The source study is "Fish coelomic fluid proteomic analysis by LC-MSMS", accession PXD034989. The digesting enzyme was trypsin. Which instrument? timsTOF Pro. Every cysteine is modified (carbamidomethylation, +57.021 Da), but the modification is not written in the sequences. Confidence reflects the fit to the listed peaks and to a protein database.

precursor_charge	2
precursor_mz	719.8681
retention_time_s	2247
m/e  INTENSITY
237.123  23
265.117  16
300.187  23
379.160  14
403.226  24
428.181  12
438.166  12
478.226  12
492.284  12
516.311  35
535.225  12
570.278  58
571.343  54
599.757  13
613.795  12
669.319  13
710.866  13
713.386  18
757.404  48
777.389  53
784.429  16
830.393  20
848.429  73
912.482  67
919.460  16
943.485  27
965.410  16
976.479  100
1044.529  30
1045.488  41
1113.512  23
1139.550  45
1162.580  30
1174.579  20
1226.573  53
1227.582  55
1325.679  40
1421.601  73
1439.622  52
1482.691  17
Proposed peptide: LVSYGAANM(+15.99)LAGQK
Probability: 99%
Close rivals: none in contention
Intensity explained: 55%
Marked peaks:
m/z 300.187: b3
m/z 379.160: int SYGA
m/z 403.226: y4
m/z 516.311: y5
m/z 570.278: y11++
m/z 613.795: y12++
m/z 710.866: prec-H2O++
m/z 713.386: y7-CH4SO
m/z 777.389: y7
m/z 784.429: y8-CH4SO
m/z 848.429: y8
m/z 912.482: y10-CH4SO
m/z 919.460: y9
m/z 976.479: y10
m/z 1139.550: y11
m/z 1162.580: y12-CH4SO
m/z 1226.573: y12
m/z 1227.582: y12 iso1